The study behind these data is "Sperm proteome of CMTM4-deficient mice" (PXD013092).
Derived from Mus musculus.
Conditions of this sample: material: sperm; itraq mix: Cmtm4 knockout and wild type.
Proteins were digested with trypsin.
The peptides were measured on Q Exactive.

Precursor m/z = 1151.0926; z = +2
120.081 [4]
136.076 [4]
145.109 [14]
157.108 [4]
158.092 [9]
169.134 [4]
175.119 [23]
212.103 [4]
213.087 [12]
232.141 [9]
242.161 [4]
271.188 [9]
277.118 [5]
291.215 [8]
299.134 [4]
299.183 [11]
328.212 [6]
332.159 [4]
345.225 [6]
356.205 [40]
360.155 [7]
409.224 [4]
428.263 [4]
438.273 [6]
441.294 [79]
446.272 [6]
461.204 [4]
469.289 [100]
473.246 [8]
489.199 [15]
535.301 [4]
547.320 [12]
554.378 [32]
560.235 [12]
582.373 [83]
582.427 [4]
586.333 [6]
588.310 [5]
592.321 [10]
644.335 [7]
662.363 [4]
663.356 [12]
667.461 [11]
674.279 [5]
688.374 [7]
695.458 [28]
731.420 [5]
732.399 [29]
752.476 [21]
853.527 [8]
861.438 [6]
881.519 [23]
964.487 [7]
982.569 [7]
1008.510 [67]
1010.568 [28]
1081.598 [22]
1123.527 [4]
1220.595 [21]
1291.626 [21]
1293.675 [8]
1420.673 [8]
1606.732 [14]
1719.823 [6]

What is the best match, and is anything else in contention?
(+144.10)-PGGLLLGEEAPDFEANTTIGR, 99%

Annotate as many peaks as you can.
b4 (469.289), b5 (582.373), a4 (441.294), y9 (1008.510), b3 (356.205), a5 (554.378), y7 (732.399), b9 (1010.568), b6 (695.458), y1 (175.119), b8 (881.519), b10 (1081.598), y11 (1220.595), b7 (752.476), y12 (1291.626), int. PDFE (489.199), y15 (1606.732), cleaved tag (145.109), int. PD (213.087), y5 (547.320), int. PDFEA (560.235), a6 (667.461), b2 (299.183), y1-NH3 (158.092), a2 (271.188), y2 (232.141), y13 (1420.673), b12 (1293.675), a8 (853.527), y18-H2O²⁺ (964.487), int. PDF (360.155), y6-NH3 (644.335), a9 (982.569), y16 (1719.823), y4 (446.272), y8 (861.438), y3 (345.225), a3 (328.212), int. FE (277.118), int. PDFEAN (674.279), imm. F (120.081), y4-H2O (428.263), y10 (1123.527), y1-H2O (157.108), b1 (242.161)

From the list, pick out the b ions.
b1, b2, b3, b4, b5, b6, b7, b8, b9, b10 and b12.

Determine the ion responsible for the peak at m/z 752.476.
The peak at m/z 752.476 comes from b7, that is, the first 7 residues (PGGLLLG), charge 1+.

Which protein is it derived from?
Peroxiredoxin-6 (Prdx6b, Q8BG37), residues 2 to 22.

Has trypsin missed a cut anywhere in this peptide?
Zero.